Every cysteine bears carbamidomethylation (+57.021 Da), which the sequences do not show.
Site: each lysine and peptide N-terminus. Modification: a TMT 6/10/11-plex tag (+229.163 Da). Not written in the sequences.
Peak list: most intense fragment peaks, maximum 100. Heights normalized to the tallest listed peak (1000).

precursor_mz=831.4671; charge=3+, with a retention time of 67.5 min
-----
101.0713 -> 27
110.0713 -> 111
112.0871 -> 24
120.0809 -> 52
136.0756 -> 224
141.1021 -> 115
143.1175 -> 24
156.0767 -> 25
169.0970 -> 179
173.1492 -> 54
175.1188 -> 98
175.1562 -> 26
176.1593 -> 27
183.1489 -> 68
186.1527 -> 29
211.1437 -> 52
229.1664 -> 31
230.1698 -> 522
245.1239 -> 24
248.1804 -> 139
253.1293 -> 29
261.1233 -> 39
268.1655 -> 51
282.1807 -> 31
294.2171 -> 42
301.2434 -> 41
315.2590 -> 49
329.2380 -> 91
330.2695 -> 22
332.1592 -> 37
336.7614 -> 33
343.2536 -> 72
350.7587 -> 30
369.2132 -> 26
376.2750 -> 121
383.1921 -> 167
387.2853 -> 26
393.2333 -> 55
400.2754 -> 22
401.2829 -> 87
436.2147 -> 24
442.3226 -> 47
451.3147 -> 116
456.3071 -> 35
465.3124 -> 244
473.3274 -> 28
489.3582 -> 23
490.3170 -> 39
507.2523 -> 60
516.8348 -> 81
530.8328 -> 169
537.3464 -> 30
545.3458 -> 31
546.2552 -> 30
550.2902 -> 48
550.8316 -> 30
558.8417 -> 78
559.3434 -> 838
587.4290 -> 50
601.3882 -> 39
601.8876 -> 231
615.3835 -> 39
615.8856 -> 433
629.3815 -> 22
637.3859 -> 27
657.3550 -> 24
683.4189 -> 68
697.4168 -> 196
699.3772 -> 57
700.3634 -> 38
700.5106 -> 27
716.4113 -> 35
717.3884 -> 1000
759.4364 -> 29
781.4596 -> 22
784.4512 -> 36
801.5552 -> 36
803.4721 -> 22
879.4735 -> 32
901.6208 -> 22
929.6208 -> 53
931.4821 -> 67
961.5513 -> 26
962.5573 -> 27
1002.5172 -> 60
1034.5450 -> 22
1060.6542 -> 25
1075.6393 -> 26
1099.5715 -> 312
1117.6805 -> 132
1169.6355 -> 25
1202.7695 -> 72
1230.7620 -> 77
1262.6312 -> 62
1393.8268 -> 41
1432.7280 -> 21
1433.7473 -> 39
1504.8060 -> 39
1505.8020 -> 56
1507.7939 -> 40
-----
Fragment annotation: 175.1188 y1 +R | 436.2147 y4 +SSS | 507.2523 y5 +A | 717.3884 y7 +PL | 931.4821 y9 +VD | 1002.5172 y10 +A | 1099.5715 y11 +P | 550.2902 y11²⁺ | 1262.6312 y12 +Y | 587.4290 b1 +K | 294.2171 b1²⁺ | 700.5106 b2 +L | 350.7587 b2²⁺ | 801.5552 b3 +T | 401.2829 b3²⁺ | 929.6208 b4 +Q | 465.3124 b4²⁺ | 1060.6542 b5 +M | 530.8328 b5²⁺ | 1117.6805 b6 +G | 559.3434 b6²⁺ | 1230.7620 b7 +I | 615.8856 b7²⁺ | 1393.8268 b8 +Y | 697.4168 b8²⁺ | 781.4596 b10²⁺ +PA | 245.1239 y2-NH3 | 332.1592 y3-NH3 | 699.3772 y7-H2O | 700.3634 y7-NH3 | 456.3071 b4-H2O²⁺ | 550.8316 b6-NH3²⁺ | 901.6208 a4 | 1202.7695 a7 | 141.1021 internal PA-CO | 169.0970 internal PA | 183.1489 internal PL-CO | 211.1437 internal PL | 261.1233 internal YP | 268.1655 internal PAV | 282.1807 internal PLA | 369.2132 internal PLAS | 383.1921 internal PAVD | 101.0713 imm(Q) | 112.0871 imm(R-NH3) | 136.0756 imm(Y) | 230.1698 whole tag
Sequences that fit:
1) KLTQMGIYPAVDPLASSSR	almost certain, 99%
Modified residues: only the fixed ones; Chemical formula: C105[13C]8H188N26[15N]2O32S; Calculated mass: 2491.3874 Da; Precursor mass error: -3.2 ppm; Matched intensity: 71%; Bond coverage: 14 of 18; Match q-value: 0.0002; Measured neutral mass: 2491.379 Da; Residues whose order the peaks leave open: V11-D12, P13-L14

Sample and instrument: Proteins were cut into peptides with trypsin. Mass spectrometer: Q Exactive. Fragmentation method: HCD.